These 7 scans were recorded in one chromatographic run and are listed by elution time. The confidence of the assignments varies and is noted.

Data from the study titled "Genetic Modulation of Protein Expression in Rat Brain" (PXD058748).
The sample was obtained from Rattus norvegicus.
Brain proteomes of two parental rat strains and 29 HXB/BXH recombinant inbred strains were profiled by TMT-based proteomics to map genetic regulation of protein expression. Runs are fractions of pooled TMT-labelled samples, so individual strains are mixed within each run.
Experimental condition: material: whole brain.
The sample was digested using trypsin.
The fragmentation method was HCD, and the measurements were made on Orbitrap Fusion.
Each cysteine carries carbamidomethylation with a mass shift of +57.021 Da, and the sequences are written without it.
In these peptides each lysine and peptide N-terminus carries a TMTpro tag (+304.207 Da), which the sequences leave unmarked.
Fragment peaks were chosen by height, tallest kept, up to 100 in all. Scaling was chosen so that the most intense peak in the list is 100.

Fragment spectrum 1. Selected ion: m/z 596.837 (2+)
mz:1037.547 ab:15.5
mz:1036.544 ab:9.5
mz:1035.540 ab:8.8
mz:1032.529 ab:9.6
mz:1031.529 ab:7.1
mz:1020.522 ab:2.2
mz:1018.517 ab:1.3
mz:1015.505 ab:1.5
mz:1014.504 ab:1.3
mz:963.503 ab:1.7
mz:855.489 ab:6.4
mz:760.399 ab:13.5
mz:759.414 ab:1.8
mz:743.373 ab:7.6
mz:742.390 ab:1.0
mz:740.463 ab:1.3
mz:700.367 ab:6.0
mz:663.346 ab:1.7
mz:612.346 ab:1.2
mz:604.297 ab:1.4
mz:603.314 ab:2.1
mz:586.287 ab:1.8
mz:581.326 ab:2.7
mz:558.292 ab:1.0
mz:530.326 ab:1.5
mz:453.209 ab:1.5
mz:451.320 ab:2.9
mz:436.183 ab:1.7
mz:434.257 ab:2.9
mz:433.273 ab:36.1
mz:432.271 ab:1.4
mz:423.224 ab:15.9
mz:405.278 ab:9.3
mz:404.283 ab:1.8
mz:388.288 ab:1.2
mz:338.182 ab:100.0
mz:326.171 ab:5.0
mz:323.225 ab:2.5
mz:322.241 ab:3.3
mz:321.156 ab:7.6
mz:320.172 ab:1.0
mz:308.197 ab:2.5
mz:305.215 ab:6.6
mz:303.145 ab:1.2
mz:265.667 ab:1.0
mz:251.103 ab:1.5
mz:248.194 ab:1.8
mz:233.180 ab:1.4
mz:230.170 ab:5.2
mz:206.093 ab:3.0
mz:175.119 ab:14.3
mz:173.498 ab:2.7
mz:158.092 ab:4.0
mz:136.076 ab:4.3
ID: QPPLDYR
Reliability: 98%
Chemical formula: C48[13C]7H86N12[15N]2O15
Cleavages seen: 5 of 6
Order not fixed by the main ion series: P3-L4
Annotated peaks: 136.076 = imm Y; 158.092 = y1-NH3; 175.119 = y1; 305.215 = cleaved tag; 308.197 = PPL internal; 320.172 = y2-H2O; 321.156 = y2-NH3; 326.171 = PLD internal; 338.182 = y2; 405.278 = a1; 423.224 = PPLD internal; 433.273 = b1; 436.183 = y3-NH3; 453.209 = y3; 530.326 = b2; 586.287 = PPLDY internal; 663.346 = y5; 740.463 = b4; 742.390 = y6-H2O; 743.373 = y6-NH3; 760.399 = y6; 855.489 = b5

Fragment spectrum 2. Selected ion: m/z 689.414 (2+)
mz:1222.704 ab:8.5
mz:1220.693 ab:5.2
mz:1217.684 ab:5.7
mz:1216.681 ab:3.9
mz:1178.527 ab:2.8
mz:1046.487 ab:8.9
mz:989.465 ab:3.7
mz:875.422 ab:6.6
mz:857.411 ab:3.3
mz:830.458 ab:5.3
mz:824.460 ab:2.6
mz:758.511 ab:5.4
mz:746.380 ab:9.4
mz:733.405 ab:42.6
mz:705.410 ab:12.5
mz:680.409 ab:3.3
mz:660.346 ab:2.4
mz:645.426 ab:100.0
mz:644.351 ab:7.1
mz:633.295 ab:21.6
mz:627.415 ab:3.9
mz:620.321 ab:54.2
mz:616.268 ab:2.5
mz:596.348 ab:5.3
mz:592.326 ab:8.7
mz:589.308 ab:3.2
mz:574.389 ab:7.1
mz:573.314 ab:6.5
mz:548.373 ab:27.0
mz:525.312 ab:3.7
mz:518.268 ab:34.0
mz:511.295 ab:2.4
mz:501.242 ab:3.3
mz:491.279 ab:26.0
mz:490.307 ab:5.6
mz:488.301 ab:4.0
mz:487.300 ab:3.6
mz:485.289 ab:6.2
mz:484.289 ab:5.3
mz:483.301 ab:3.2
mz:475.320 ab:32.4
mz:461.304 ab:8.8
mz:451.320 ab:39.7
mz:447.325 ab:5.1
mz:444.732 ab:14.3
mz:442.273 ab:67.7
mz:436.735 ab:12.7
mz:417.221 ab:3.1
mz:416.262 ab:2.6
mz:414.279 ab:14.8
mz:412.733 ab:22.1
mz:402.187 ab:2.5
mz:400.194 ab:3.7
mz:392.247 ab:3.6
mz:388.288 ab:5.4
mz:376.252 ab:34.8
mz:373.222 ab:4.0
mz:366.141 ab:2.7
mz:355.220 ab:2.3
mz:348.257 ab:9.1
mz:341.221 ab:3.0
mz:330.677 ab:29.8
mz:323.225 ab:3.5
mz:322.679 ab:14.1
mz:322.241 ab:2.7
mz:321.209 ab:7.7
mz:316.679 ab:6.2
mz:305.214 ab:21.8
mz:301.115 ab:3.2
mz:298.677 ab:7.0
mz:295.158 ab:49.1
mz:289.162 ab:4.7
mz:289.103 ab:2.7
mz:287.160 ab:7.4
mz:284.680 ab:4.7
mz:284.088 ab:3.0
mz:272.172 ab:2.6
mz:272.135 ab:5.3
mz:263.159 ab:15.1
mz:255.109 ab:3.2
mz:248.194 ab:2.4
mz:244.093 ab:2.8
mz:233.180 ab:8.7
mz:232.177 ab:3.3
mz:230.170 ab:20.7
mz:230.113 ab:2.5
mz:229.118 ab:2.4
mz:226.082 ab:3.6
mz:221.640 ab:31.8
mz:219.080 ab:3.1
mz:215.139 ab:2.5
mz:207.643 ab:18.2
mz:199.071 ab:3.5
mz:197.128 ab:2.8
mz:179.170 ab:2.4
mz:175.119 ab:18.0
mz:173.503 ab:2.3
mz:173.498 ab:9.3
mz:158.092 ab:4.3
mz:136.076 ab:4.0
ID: ADELPPK
Reliability: 99%
Chemical formula: C50[13C]14H106N10[15N]4O18
Cleavages seen: 6 of 6
Order not fixed by the main ion series: none
Annotated peaks: 305.214 = cleaved tag; 348.257 = a1; 376.252 = b1; 451.320 = y1; 491.279 = b2; 548.373 = y2; 592.326 = a3; 620.321 = b3; 627.415 = y3-H2O; 645.426 = y3; 680.409 = precursor-H2O^2; 705.410 = a4; 733.405 = b4; 758.511 = y4; 830.458 = b5

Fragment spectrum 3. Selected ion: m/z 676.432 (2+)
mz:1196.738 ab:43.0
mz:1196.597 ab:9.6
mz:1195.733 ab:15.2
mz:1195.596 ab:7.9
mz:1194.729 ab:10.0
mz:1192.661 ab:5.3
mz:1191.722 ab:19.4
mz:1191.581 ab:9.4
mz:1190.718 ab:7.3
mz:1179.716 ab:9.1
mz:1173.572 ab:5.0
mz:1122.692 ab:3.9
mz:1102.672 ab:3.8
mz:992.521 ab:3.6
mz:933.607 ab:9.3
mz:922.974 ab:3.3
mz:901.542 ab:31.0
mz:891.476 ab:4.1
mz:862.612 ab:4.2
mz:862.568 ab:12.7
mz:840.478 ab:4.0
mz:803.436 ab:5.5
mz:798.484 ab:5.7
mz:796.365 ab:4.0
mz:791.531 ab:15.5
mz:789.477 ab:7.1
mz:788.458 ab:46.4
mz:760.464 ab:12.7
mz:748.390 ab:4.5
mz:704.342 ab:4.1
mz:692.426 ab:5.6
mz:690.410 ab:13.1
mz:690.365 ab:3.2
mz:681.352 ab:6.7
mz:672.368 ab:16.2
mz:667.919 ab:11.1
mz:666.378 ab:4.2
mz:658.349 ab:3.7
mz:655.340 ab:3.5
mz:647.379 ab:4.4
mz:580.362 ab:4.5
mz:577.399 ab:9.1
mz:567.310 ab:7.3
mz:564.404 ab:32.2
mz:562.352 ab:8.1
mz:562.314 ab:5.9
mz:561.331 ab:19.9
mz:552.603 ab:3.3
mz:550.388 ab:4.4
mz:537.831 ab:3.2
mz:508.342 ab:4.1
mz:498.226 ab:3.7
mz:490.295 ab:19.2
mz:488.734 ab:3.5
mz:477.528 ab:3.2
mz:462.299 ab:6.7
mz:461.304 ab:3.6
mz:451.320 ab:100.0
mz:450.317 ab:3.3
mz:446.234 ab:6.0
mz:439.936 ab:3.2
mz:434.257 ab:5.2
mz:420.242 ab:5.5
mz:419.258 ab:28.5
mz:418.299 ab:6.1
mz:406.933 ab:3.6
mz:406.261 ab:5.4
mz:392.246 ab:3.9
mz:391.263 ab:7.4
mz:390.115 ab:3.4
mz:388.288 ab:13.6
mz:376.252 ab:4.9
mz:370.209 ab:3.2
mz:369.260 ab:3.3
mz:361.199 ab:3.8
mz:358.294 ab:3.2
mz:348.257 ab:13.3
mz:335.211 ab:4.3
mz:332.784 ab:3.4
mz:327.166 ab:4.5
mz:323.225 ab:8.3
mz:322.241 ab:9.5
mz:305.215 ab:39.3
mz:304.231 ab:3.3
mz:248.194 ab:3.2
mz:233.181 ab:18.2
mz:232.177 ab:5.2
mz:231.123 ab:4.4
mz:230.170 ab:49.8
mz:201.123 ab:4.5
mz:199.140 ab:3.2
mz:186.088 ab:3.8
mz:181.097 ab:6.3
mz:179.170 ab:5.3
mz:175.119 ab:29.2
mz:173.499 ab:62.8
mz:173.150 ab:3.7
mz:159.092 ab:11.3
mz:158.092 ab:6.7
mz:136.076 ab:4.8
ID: NAANLIK
Reliability: 80%
Annotated peaks: 305.215 = cleaved tag; 370.209 = AANL internal; 391.263 = a1; 419.258 = b1; 451.320 = y1; 462.299 = a2; 490.295 = b2; 561.331 = b3; 564.404 = y2; 658.349 = b4-NH3; 667.919 = precursor-NH3^2; 760.464 = a5; 788.458 = b5; 791.531 = y4; 862.568 = y5; 901.542 = b6; 933.607 = y6

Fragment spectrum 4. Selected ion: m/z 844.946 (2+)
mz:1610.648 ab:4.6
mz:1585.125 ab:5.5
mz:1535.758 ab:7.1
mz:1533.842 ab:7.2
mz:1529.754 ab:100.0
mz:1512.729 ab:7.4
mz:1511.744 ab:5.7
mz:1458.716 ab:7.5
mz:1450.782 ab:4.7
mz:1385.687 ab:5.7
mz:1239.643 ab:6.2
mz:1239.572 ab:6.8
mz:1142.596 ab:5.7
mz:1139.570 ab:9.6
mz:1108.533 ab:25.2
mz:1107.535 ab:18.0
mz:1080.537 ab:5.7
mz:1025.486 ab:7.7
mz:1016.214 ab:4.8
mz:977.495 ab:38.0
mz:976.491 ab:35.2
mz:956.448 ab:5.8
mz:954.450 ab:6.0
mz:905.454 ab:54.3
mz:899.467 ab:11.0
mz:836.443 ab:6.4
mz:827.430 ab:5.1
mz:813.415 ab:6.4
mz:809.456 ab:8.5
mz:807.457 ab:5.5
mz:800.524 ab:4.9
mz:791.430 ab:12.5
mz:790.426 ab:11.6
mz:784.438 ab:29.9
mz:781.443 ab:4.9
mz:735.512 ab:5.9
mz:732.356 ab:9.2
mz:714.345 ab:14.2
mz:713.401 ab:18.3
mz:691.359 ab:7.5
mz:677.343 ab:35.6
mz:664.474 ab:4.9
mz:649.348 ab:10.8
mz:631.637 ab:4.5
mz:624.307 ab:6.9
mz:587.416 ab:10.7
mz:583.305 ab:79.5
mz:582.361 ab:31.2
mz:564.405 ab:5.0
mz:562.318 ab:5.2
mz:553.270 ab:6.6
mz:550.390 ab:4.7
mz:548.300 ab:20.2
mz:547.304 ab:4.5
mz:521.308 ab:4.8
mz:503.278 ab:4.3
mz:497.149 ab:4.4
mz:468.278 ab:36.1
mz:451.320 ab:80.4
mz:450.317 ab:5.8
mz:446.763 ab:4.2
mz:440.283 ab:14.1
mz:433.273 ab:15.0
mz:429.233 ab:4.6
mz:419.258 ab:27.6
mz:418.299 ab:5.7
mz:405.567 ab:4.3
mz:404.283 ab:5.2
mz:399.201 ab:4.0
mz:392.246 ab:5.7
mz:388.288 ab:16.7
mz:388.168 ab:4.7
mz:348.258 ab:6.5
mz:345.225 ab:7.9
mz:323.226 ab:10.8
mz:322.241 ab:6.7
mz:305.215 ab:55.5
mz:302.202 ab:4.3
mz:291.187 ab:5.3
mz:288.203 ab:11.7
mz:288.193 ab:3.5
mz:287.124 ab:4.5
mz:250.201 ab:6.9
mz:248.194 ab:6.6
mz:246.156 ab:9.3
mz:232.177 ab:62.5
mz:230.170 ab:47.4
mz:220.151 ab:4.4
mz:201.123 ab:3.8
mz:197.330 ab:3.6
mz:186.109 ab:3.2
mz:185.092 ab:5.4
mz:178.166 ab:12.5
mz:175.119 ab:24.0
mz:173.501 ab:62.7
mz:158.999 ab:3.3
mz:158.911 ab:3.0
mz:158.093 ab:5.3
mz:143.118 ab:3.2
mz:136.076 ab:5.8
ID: NEELDAMMK
Reliability: 99%
Chemical formula: C59[13C]14H123N13[15N]4O23S2
Cleavages seen: 8 of 8
Order not fixed by the main ion series: none
Annotated peaks: 305.215 = cleaved tag; 419.258 = b1; 451.320 = y1; 548.300 = b2; 582.361 = y2; 649.348 = a3; 677.343 = b3; 713.401 = y3; 784.438 = y4; 790.426 = b4; 899.467 = y5; 905.454 = b5; 976.491 = b6; 977.495 = b6 isotope; 1107.535 = b7

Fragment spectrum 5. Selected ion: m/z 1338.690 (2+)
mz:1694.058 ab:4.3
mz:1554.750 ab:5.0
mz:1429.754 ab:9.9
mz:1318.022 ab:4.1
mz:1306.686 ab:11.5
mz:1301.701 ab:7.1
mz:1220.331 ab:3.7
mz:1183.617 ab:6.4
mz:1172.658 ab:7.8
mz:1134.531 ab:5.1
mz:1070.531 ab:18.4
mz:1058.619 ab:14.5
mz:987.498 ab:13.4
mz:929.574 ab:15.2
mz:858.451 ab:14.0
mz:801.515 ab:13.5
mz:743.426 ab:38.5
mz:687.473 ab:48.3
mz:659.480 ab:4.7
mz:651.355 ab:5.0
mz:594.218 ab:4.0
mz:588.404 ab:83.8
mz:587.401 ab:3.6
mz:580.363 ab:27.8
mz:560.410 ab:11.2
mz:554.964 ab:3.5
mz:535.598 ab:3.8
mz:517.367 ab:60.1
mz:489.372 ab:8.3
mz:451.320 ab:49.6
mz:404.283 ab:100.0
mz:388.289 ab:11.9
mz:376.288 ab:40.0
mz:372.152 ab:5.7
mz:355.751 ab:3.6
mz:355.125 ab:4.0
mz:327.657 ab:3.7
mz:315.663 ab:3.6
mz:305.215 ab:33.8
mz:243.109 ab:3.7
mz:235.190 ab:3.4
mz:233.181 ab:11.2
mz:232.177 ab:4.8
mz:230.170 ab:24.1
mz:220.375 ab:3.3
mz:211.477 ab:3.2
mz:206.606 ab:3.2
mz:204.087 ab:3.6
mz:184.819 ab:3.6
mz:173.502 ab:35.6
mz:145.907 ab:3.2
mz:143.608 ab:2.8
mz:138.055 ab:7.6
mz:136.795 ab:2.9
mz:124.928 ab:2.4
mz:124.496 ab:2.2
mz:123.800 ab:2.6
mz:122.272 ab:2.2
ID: VLAVNQENEQLM(+15.99)EDYEK
Reliability: 99%
Chemical formula: C103[13C]14H188N24[15N]4O40S
Cleavages seen: 16 of 16
Order not fixed by the main ion series: none
Annotated peaks: 243.109 = NQ internal; 305.215 = cleaved tag; 372.152 = NQE internal; 376.288 = a1; 404.283 = b1; 451.320 = y1; 489.372 = a2; 517.367 = b2; 560.410 = a3; 580.363 = y2; 588.404 = b3; 659.480 = a4; 687.473 = b4; 743.426 = y3; 801.515 = b5; 858.451 = y4; 929.574 = b6; 987.498 = y5; 1058.619 = b7; 1070.531 = y6-CH4SO; 1134.531 = y6; 1172.658 = b8; 1183.617 = y7-CH4SO; 1301.701 = b9; 1306.686 = precursor-CH4SO^2; 1429.754 = b10

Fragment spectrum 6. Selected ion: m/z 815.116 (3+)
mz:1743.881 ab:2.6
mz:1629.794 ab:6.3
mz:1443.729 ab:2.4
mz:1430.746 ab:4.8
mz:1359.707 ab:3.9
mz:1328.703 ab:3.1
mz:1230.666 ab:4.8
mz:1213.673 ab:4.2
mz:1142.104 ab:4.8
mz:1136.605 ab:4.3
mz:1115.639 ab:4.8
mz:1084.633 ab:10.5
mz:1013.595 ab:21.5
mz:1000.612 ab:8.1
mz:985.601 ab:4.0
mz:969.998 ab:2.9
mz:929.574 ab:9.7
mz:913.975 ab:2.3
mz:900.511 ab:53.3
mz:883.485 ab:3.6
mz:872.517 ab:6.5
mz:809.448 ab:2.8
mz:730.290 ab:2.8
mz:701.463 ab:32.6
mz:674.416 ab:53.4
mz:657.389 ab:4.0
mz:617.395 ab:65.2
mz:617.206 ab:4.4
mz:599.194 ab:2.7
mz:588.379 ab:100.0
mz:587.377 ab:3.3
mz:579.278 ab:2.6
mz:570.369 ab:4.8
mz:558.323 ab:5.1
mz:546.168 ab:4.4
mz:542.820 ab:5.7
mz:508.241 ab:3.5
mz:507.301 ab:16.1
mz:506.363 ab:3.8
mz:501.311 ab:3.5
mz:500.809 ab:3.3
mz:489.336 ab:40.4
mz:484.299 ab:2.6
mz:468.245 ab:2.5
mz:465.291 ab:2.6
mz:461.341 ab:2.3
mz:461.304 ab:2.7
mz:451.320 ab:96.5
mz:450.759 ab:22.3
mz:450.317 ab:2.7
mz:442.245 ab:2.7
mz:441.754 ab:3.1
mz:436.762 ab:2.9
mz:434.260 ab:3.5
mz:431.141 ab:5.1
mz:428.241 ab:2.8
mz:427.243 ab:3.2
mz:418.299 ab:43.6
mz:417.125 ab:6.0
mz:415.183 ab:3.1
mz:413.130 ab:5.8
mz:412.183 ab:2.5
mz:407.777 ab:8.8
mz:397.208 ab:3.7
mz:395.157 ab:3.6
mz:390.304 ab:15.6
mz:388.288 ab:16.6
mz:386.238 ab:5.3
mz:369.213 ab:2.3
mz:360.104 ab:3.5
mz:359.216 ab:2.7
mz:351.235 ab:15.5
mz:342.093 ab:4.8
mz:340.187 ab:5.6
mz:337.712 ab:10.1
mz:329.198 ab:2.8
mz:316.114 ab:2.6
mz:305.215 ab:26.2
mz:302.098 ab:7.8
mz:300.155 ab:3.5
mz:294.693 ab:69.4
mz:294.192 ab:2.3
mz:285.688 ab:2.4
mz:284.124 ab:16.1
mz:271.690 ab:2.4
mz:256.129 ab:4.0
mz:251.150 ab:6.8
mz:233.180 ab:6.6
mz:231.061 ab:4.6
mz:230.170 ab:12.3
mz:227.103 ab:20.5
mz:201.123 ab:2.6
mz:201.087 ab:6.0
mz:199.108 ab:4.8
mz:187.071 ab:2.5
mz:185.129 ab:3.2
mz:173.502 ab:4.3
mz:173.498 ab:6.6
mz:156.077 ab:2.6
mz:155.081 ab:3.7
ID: LAQGPELAEDDADLLHK
Reliability: 99%
Chemical formula: C95[13C]14H177N23[15N]4O35
Cleavages seen: 15 of 16
Order not fixed by the main ion series: P5-E6
Annotated peaks: 155.081 = GP internal; 185.129 = LA internal; 187.071 = DA internal; 199.108 = PE-CO internal; 201.087 = AE internal; 227.103 = PE internal; 231.061 = DD internal; 251.150 = LH internal; 284.124 = GPE internal; 294.693 = y2^2; 300.155 = ADL internal; 302.098 = DDA internal; 305.215 = cleaved tag; 316.114 = AED internal; 340.187 = PEL internal; 342.093 = EDD-H2O internal; 351.235 = y3^2; 360.104 = EDD internal; 390.304 = a1; 397.208 = GPEL internal; 407.777 = y4^2; 412.183 = QGPE internal; 415.183 = DADL internal; 417.125 = DDAD internal; 418.299 = b1; 431.141 = AEDD internal; 451.320 = y1; 461.341 = a2; 465.291 = y5^2; 489.336 = b2; 500.809 = y6^2; 501.311 = y6^2 isotope; 558.323 = y7^2; 570.369 = y2-H2O; 588.379 = y2; 617.395 = b3; 657.389 = b4-NH3; 674.416 = b4; 701.463 = y3; 809.448 = precursor-NH3^3; 872.517 = a6; 883.485 = b6-NH3; 900.511 = b6; 913.975 = y14^2; 929.574 = y5; 985.601 = a7; 1000.612 = y6; 1013.595 = b7; 1084.633 = b8; 1115.639 = y7; 1213.673 = b9; 1230.666 = y8; 1328.703 = b10; 1359.707 = y9; 1430.746 = y10; 1443.729 = b11; 1629.794 = b13

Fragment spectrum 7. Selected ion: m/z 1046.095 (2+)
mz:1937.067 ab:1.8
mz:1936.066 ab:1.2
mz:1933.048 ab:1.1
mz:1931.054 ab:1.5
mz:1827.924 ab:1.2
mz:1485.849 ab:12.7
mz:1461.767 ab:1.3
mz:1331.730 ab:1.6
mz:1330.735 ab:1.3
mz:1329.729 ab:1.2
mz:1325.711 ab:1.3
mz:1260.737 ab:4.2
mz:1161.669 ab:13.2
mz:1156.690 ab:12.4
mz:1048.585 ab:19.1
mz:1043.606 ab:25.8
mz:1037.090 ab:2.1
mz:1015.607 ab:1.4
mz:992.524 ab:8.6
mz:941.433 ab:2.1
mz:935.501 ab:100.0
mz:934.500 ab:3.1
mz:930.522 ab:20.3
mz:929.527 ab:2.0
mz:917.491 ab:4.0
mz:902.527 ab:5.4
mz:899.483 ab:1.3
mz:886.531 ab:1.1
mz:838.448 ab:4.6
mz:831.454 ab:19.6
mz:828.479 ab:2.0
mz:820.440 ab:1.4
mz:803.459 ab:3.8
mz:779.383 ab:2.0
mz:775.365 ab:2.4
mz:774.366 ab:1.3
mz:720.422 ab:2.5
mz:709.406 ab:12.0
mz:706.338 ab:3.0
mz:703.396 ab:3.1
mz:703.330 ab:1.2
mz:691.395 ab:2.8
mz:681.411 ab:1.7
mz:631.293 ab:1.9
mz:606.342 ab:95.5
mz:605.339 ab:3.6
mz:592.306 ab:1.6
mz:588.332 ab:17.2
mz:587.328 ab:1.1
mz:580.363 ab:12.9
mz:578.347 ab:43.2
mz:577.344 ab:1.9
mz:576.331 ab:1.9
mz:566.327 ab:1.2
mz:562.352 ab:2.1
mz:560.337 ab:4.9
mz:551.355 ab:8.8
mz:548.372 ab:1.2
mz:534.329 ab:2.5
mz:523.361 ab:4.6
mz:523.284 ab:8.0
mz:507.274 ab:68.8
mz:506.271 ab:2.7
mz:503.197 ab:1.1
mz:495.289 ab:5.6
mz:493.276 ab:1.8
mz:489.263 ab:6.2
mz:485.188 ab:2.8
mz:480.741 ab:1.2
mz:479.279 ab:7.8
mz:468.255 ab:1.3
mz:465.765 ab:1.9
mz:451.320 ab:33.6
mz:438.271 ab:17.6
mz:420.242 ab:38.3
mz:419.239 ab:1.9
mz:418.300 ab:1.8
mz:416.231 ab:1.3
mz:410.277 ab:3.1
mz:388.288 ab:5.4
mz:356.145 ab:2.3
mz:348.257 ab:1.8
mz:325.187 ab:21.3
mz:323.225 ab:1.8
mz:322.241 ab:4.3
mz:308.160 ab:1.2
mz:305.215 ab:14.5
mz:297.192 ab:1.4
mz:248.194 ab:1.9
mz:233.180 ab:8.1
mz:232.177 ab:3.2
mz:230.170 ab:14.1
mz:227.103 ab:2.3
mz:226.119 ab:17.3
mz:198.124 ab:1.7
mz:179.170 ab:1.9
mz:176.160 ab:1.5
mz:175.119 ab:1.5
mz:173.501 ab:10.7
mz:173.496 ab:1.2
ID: DSVPQVLLPEEEK
Reliability: 99%
Chemical formula: C81[13C]14H157N17[15N]4O30
Cleavages seen: 12 of 12
Order not fixed by the main ion series: none
Annotated peaks: 198.124 = PQ-CO internal; 226.119 = PQ internal; 227.103 = PE internal; 305.215 = cleaved tag; 325.187 = VPQ internal; 356.145 = PEE internal; 420.242 = b1; 438.271 = PQVL internal; 451.320 = y1; 479.279 = a2; 485.188 = PEEE internal; 489.263 = b2-H2O; 507.274 = b2; 551.355 = PQVLL internal; 562.352 = y2-H2O; 578.347 = a3; 580.363 = y2; 588.332 = b3-H2O; 606.342 = b3; 691.395 = y3-H2O; 703.396 = b4; 709.406 = y3; 803.459 = a5; 820.440 = y4-H2O; 831.454 = b5; 838.448 = y4; 902.527 = a6; 917.491 = y5-H2O; 930.522 = b6; 935.501 = y5; 1015.607 = a7; 1037.090 = precursor-H2O^2; 1043.606 = b7; 1048.585 = y6; 1156.690 = b8; 1161.669 = y7; 1260.737 = y8; 1485.849 = y10